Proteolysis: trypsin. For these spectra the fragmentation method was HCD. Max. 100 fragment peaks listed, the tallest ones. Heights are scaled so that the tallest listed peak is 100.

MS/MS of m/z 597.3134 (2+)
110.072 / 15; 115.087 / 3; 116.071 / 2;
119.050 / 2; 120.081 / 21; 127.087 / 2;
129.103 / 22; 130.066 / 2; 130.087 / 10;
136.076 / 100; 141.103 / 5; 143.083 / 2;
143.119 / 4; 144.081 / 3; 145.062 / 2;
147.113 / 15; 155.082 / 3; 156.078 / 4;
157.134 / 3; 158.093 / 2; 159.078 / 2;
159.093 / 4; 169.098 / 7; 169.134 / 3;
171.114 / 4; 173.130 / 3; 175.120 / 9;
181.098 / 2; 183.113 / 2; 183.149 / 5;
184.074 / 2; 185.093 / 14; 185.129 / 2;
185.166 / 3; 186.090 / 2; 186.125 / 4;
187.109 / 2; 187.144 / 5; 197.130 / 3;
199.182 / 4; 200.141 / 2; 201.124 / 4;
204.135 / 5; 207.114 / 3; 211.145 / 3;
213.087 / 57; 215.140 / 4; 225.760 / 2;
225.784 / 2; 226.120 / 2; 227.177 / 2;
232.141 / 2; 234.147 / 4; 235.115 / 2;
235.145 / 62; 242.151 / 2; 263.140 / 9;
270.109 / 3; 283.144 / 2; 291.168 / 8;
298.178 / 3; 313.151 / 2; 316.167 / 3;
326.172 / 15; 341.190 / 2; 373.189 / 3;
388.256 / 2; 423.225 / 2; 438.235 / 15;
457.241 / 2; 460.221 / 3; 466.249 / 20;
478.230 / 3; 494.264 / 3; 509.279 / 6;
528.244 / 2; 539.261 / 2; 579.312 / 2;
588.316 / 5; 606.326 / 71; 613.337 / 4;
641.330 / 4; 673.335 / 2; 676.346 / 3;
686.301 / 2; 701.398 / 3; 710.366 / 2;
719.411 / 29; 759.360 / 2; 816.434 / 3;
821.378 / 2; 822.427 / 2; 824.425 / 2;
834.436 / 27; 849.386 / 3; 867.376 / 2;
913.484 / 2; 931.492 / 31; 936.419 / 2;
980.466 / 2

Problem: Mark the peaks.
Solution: imm Y 136.08, y6 606.33, a2 235.15, internal PD 213.09, y9 931.49, y7 719.41, y8 834.44, y1-H2O 129.10, imm F 120.08, y9^2 466.25, y1 147.11, internal PDL 326.17, y4 438.24, internal PD-CO 185.09, y1-NH3 130.09, b2 263.14, y3 291.17, internal PA 169.10, y5 509.28, internal LP-CO 183.15, p-H2O^2 588.32, internal PA-CO 141.10, internal PDLPAF 641.33, y2 234.15, internal PAF 316.17, internal PAFGS 460.22, y7-H2O 701.40, internal VP 197.13, internal VP-CO 169.13, internal PAFG 373.19, y8-H2O 816.43, internal PDLPA 494.26, internal LP 211.15, y9-H2O^2 457.24, y9-H2O 913.48, internal PDLP 423.23, internal GS 145.06

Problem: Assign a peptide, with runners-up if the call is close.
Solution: YVPDLPAFGSK - 99%

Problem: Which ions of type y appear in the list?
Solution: y1, y2, y3, y4, y5, y6, y7, y8 and y9.